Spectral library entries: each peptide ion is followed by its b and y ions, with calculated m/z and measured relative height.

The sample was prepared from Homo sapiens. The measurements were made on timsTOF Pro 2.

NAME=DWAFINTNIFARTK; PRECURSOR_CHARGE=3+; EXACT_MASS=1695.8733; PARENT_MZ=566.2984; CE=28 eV
m/z | intensity | Ion
302.114 | 32 | b2
368.229 | 64 | y6 2+
373.151 | 47 | b3
520.219 | 42 | b4
532.796 | 45 | y9 2+
589.338 | 100 | y10 2+
622.367 | 17 | y5
633.303 | 14 | b5
662.872 | 53 | y11 2+
698.391 | 44 | y12 2+
735.451 | 40 | y6
747.346 | 22 | b6
791.430 | 4 | y13 2+
848.394 | 31 | b7
849.494 | 32 | y7
950.542 | 31 | y8
962.437 | 29 | b8
1064.585 | 7 | y9
1075.521 | 8 | b9
1177.669 | 31 | y10

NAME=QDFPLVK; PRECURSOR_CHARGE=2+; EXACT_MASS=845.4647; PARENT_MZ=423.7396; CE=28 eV
m/z | intensity | Ion
246.181 | 40 | y2
359.265 | 29 | y3
391.161 | 20 | b3
456.318 | 100 | y4
488.214 | 33 | b4
601.298 | 13 | b5
603.386 | 27 | y5
700.366 | 22 | b6
718.413 | 28 | y6

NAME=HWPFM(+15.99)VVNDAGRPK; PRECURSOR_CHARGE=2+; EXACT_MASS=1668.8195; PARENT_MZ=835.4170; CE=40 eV
m/z | intensity | Ion
324.146 | 45 | b2
457.288 | 59 | y4
528.325 | 80 | y5
568.267 | 48 | b4
856.464 | 5 | y8
955.532 | 100 | y9
1142.509 | 60 | b9
1346.688 | 47 | y12

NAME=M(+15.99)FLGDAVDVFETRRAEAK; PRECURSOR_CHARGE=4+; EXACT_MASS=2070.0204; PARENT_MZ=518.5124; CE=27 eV
m/z | intensity | Ion
408.195 | 33 | b3
554.299 | 79 | y9 2+
603.833 | 76 | y10 2+
651.281 | 44 | b6
661.347 | 100 | y11 2+
710.881 | 54 | y12 2+
746.399 | 80 | y13 2+
832.424 | 82 | y15 2+
927.446 | 28 | b16 2+
964.444 | 39 | b9

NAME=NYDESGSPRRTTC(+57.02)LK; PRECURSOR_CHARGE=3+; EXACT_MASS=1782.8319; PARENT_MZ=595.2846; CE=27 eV
m/z | intensity | Ion
278.114 | 32 | b2
393.140 | 40 | b3
516.293 | 54 | y8 2+
522.183 | 45 | b4
588.319 | 32 | y10 2+
631.835 | 45 | y11 2+
696.357 | 43 | y12 2+
753.870 | 100 | y13 2+
819.370 | 36 | b14 2+
835.402 | 26 | y14 2+

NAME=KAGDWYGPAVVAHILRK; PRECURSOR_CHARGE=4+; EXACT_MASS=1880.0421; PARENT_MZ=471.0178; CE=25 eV
m/z | intensity | Ion
503.830 | 100 | y9 2+
552.356 | 59 | y10 2+
558.267 | 42 | b5
580.867 | 49 | y11 2+
662.398 | 41 | y12 2+
737.478 | 31 | y6
778.352 | 24 | b7
836.547 | 22 | y7